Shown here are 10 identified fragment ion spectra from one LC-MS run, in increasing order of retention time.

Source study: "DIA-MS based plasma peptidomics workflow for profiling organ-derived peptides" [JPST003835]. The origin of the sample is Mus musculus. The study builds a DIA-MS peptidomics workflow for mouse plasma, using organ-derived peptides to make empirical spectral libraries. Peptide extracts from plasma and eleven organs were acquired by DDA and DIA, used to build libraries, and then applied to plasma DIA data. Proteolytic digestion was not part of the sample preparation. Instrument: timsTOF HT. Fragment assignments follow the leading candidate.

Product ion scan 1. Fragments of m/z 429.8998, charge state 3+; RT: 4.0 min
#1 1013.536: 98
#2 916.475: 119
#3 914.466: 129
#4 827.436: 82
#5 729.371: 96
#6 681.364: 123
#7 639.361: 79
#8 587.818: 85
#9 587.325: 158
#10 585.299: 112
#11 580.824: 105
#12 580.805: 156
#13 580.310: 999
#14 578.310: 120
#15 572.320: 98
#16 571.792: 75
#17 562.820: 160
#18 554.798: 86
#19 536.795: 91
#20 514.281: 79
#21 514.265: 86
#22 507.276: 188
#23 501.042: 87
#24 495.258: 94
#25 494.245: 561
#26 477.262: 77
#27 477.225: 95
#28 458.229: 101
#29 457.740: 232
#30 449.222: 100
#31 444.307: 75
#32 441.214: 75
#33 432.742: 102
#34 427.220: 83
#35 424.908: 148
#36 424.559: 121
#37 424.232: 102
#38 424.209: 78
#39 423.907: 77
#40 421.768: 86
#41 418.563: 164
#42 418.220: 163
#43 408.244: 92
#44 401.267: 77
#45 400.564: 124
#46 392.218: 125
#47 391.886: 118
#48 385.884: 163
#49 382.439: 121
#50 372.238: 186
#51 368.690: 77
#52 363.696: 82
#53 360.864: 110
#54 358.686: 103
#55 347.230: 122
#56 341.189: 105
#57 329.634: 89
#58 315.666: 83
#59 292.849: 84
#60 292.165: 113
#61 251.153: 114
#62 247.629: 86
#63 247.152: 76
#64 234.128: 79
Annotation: 247.629 -> b4(2+); 368.690 -> b6(2+); 424.232 -> b7-17(2+); 432.742 -> b7(2+); 457.740 -> y7-17(2+); 477.225 -> b4-17; 494.245 -> b4; 514.265 -> b8(2+); 578.310 -> b9(2+); 681.364 -> y5; 914.466 -> y7-17
Potential peptides:
* AREHIEKYKN: 99%
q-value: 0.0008

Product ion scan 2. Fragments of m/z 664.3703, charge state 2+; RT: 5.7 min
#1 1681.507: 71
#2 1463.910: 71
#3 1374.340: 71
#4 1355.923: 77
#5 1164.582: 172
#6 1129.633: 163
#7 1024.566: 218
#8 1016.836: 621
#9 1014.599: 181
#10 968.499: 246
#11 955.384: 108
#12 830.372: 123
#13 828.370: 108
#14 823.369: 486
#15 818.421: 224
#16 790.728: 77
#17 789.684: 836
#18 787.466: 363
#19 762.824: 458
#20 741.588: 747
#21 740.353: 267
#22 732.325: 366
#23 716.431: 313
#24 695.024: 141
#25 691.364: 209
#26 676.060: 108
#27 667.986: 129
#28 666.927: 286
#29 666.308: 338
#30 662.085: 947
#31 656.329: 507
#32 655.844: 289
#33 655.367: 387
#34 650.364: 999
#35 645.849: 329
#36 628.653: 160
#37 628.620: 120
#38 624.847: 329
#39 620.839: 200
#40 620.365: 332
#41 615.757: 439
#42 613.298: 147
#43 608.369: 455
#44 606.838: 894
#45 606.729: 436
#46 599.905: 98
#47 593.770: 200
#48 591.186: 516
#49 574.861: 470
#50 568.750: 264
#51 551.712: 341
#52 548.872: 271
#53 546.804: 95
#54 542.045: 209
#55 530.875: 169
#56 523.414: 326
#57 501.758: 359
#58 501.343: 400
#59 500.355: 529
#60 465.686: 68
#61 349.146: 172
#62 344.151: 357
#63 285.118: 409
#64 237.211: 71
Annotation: 500.355 -> y4; 606.838 -> y11-18(2+); 655.367 -> p-18(2+); 655.844 -> p-17(2+); 716.431 -> y6; 787.466 -> y7; 828.370 -> b8; 1014.599 -> y9; 1129.633 -> y10; 1164.582 -> b11-17
Potential peptides:
* PTDINATDPKKK: 90%
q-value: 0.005

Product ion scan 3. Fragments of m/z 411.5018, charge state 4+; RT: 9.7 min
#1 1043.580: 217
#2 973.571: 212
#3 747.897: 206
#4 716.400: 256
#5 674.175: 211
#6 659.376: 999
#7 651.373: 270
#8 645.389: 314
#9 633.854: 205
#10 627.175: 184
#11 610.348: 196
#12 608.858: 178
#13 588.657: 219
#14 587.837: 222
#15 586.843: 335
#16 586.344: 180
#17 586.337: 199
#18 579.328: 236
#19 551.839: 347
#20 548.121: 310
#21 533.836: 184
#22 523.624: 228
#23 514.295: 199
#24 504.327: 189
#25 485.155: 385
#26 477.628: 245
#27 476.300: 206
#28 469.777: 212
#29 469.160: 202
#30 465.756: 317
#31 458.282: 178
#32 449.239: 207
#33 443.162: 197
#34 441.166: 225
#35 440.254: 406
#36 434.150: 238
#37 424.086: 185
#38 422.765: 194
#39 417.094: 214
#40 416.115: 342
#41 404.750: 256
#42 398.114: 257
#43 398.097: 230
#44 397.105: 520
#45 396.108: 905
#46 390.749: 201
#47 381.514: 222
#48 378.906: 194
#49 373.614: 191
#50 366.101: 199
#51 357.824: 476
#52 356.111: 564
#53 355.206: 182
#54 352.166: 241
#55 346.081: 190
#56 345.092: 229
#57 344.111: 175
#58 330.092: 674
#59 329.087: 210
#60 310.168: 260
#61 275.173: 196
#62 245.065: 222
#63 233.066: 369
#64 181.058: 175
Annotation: 275.173 -> y2; 422.765 -> y7(2+); 608.858 -> y10(2+); 645.389 -> y5; 659.376 -> y11(2+); 973.571 -> y8
Potential peptides:
* LVITDKEKAEKLKQ: 90%
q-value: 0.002

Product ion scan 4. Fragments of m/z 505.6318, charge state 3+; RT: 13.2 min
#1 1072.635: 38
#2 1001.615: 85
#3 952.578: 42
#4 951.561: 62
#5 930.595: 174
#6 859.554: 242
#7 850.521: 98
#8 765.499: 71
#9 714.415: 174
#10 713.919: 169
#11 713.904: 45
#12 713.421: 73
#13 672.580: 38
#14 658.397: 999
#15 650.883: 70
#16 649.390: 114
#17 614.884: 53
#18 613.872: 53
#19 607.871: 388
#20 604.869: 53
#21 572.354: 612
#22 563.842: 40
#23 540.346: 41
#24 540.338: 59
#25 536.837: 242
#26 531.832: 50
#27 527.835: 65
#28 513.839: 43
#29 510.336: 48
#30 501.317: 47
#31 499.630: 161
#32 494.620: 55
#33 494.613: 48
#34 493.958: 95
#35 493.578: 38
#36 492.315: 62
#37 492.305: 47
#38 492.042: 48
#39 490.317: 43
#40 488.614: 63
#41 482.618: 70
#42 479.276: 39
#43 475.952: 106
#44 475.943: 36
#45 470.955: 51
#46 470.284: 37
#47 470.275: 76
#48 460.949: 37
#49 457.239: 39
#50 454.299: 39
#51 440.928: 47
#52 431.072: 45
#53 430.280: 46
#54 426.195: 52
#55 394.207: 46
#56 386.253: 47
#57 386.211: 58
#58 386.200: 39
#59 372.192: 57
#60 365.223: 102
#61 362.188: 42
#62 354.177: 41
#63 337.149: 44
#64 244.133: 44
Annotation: 354.177 -> b4-18; 365.223 -> y3; 372.192 -> b4; 426.195 -> b5-17; 430.280 -> y7(2+); 499.630 -> p-18(3+); 501.317 -> y9(2+); 536.837 -> y10(2+); 563.842 -> y11-17(2+); 572.354 -> y11(2+); 607.871 -> y12(2+); 649.390 -> y13-18(2+); 658.397 -> y13(2+); 713.421 -> b14(2+); 713.919 -> y14-17(2+); 714.415 -> y14-17(2+) isotope; 859.554 -> y7; 930.595 -> y8
Potential peptides:
* AQTAAAAAPRIKKFA: 99%
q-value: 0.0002

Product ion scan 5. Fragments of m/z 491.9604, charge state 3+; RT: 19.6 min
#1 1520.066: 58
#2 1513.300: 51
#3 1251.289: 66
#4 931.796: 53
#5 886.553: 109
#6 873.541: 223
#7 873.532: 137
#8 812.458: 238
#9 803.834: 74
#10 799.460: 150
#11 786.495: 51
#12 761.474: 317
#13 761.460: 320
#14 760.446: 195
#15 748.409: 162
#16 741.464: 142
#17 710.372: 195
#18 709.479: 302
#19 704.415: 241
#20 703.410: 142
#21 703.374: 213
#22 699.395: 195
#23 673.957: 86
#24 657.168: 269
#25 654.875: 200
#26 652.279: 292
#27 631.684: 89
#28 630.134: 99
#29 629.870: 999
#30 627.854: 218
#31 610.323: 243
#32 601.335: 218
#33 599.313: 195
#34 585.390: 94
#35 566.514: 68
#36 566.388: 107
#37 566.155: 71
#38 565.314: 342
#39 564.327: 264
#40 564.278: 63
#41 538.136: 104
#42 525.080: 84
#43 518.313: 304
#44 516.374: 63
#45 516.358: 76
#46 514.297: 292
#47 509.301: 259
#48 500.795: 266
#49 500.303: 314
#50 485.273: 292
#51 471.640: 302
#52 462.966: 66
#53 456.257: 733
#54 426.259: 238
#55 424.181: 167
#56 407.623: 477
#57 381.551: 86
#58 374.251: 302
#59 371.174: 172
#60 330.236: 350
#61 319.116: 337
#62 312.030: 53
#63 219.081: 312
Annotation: 500.303 -> y4-18; 509.301 -> y10(2+); 514.297 -> b5; 518.313 -> y4; 564.327 -> y11-18(2+); 601.335 -> b6; 629.870 -> y12(2+); 760.446 -> y7; 873.532 -> y8
Potential peptides:
* SKIQGSLGGKVRLM: 90%
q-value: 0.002

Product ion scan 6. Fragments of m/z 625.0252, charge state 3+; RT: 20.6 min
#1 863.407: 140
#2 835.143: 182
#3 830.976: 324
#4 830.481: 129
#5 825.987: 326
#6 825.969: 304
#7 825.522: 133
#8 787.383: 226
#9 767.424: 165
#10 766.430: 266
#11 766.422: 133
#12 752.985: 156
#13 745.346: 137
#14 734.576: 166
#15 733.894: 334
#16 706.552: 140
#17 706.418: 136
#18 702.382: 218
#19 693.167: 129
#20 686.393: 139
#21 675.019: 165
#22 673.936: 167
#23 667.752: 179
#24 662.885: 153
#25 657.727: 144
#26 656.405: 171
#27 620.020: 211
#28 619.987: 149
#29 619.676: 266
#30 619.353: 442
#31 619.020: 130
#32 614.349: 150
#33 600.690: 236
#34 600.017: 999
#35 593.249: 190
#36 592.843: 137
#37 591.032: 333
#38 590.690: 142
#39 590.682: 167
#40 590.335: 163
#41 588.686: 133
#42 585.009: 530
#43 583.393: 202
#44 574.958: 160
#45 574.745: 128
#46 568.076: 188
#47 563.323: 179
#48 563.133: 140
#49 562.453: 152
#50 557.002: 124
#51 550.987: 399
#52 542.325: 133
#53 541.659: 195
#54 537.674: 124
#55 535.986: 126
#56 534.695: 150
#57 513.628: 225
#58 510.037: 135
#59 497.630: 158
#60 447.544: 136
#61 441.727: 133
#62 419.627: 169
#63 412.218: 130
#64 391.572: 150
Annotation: 583.393 -> b5; 619.020 -> p-18(3+); 619.353 -> p-17(3+); 702.382 -> y12(2+); 766.430 -> y13(2+); 825.522 -> b7; 825.987 -> b14(2+); 830.481 -> y14(2+)
Potential peptides:
* NVKKILESDRKEPLFG: 90%
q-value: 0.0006

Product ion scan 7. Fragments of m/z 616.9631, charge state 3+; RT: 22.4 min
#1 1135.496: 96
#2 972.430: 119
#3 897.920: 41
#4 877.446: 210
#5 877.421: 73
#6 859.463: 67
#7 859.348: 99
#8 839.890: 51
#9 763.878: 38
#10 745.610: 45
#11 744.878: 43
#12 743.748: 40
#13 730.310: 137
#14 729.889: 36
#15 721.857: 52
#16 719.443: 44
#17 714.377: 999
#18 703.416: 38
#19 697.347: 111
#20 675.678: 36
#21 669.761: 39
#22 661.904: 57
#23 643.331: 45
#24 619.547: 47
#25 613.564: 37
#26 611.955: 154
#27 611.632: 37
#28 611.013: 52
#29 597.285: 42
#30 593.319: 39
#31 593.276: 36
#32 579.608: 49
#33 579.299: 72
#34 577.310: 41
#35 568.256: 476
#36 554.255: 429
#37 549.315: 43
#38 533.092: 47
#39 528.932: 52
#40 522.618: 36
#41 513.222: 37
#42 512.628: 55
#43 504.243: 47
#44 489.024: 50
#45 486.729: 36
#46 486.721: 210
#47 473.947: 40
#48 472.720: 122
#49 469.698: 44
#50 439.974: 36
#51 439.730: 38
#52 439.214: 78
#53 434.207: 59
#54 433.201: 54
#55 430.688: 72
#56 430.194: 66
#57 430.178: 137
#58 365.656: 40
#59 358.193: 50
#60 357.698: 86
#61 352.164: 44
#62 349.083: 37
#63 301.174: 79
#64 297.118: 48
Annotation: 357.698 -> y7(2+); 365.656 -> b6(2+); 430.178 -> b7(2+); 433.201 -> y4; 486.721 -> b8(2+); 504.243 -> y5; 568.256 -> b9(2+); 697.347 -> y7-17; 714.377 -> y7; 721.857 -> y12(2+); 730.310 -> b6; 763.878 -> b13-18(2+); 859.348 -> b7; 877.446 -> y8; 972.430 -> b8; 1135.496 -> b9
Potential peptides:
* GPDHWHELYPIAKGDN: 90%
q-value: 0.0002

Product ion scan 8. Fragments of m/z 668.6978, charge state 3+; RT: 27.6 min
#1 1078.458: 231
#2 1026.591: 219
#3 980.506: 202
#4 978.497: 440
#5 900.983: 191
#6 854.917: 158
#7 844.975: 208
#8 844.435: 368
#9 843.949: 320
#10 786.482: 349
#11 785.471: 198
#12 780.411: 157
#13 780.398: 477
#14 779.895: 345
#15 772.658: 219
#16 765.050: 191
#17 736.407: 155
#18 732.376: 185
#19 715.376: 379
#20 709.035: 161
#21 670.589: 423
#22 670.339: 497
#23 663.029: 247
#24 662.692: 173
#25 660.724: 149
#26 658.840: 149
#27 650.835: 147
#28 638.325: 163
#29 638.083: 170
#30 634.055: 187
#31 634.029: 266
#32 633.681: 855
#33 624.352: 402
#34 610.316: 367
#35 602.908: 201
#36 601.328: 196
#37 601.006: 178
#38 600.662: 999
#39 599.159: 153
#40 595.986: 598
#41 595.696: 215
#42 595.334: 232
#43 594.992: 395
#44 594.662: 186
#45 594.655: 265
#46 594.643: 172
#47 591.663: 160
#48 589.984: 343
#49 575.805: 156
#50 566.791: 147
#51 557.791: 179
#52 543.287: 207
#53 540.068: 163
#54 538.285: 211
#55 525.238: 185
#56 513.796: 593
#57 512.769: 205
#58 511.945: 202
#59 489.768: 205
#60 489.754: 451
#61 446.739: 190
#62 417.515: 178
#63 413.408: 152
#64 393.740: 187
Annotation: 489.754 -> b9(2+); 513.796 -> y10(2+); 538.285 -> b10(2+); 557.791 -> b11-18(2+); 566.791 -> b11(2+); 610.316 -> b12(2+); 658.840 -> b13(2+); 662.692 -> p-18(3+); 663.029 -> p-17(3+); 715.376 -> b14(2+); 779.895 -> b15(2+); 780.398 -> b15(2+) isotope; 785.471 -> y7; 843.949 -> b16(2+); 978.497 -> b9; 1026.591 -> y10
Potential peptides:
* SFRVSKDASPGSPLEKLVS: 90%
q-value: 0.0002

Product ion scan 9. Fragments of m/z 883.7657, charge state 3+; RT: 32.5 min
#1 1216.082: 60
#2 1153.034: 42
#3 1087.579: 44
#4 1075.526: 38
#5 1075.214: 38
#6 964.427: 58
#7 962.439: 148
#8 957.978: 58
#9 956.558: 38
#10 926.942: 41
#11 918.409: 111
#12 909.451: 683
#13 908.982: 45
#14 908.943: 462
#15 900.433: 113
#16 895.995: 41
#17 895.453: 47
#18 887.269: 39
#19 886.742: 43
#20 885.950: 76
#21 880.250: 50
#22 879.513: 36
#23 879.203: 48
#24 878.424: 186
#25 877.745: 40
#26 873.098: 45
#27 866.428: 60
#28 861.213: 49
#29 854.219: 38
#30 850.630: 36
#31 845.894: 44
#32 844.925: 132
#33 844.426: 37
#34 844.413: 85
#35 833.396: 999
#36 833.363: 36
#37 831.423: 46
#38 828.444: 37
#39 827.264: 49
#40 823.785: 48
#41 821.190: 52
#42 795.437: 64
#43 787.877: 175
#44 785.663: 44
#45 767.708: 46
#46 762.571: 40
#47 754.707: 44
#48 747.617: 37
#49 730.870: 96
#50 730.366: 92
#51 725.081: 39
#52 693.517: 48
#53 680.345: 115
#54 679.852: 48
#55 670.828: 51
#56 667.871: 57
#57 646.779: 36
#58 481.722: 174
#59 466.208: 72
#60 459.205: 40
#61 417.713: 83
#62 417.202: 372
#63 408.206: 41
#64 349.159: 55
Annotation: 417.202 -> y8(2+); 466.208 -> y4; 481.722 -> y9(2+); 670.828 -> b12-18(2+); 730.366 -> b13(2+); 730.870 -> b13(2+) isotope; 787.877 -> b14(2+); 833.396 -> y8; 844.413 -> b15(2+); 866.428 -> y16(2+); 900.433 -> b16-17(2+); 908.943 -> b16(2+); 909.451 -> b16(2+) isotope; 962.439 -> y9; 1075.526 -> y10; 1216.082 -> y22(2+)
Potential peptides:
* AFEEEQALRGNLTDLEPNGVRSGM[Oxidation]: 90%
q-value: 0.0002

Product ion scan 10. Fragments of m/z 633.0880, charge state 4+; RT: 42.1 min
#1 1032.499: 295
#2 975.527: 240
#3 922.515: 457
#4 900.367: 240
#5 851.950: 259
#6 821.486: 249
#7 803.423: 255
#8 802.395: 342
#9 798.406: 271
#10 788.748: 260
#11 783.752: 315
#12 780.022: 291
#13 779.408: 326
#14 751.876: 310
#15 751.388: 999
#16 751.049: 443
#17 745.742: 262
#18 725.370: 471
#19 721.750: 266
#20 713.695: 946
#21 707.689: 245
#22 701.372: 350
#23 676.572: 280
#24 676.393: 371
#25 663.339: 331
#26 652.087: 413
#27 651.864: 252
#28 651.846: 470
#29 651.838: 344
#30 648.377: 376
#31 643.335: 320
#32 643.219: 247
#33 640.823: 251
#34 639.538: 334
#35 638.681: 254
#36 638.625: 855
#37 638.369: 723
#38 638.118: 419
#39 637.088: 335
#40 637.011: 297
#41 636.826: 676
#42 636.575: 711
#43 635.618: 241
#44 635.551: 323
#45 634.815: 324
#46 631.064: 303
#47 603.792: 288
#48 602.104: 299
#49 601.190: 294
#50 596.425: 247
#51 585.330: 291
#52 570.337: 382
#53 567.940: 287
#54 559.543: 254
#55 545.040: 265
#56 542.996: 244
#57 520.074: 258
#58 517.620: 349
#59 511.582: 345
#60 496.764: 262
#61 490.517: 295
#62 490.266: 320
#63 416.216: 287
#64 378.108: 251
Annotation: 416.216 -> b4; 490.266 -> y8(2+); 643.335 -> b13-17(2+); 651.838 -> b13(2+); 725.370 -> b14(2+); 751.049 -> b21(3+); 751.388 -> b21(3+) isotope; 788.748 -> b22(3+); 798.406 -> b8; 922.515 -> y7
Potential peptides:
* ATKDPDAVGKTFAFTGPNRYLLF: 90%
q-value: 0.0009